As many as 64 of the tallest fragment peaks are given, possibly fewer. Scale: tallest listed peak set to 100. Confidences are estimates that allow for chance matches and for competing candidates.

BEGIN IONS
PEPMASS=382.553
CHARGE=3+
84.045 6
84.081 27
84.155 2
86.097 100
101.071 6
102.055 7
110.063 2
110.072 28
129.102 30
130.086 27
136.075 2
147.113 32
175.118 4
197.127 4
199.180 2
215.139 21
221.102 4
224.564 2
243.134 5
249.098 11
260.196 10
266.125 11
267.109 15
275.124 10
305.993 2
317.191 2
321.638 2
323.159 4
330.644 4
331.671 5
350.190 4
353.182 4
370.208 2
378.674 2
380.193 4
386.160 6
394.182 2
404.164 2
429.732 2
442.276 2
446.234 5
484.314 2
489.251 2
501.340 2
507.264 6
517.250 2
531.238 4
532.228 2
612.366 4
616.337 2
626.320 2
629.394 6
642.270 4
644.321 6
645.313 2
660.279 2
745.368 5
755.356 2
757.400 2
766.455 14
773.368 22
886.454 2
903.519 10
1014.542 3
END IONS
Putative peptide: LEHHQQLIK - near certain
Mods: none | Molecular formula: C51H84N16O14 | Backbone bonds with an ion: 7 of 8 | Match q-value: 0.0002 | Protein match: Gfo/Idh/MocA-like oxidoreductase N-terminal domain-containing protein (BJF96_g6071, A0A2J8C1F0) | Protein positions: 142-150 | Taxon: Verticillium dahliae | Measured neutral mass: 1144.637 Da | Specificity: one end was not made by the enzyme | Order taken from the database: L1-E2
Identified fragments: 147.11 y1, 260.20 y2, 501.34 y4, 629.39 y5, 766.46 y6, 903.52 y7, 243.13 b2, 380.19 b3, 517.25 b4, 645.31 b5, 323.16 b5(2+), 773.37 b6, 886.45 b7, 129.10 y1-H2O, 130.09 y1-NH3, 484.31 y4-NH3, 612.37 y5-NH3, 1014.54 y8-H2O, 755.36 b6-H2O, 378.67 b6-NH3(2+), 215.14 a2, 745.37 a6, 249.10 EH-H2O internal, 266.13 HQ internal, 267.11 EH internal, 275.12 HH internal, 370.21 QQL internal, 386.16 EHH-H2O internal, 394.18 HQQ internal, 404.16 EHH internal, 507.26 HQQL internal, 531.24 HHQQ internal, 532.23 EHHQ internal, 84.05 immonium E-H2O, 84.08 immonium K-NH3, 86.10 immonium L/I, 101.07 immonium Q, 102.06 immonium E, 110.07 immonium H

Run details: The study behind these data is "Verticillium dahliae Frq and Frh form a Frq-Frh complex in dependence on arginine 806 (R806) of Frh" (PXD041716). Organism(s): Verticillium dahliae JR2. Protease for the digest: trypsin. Source instrument: Q Exactive HF. Multiply charged fragments may be listed at their singly charged m/z, since the data were charge-deconvoluted.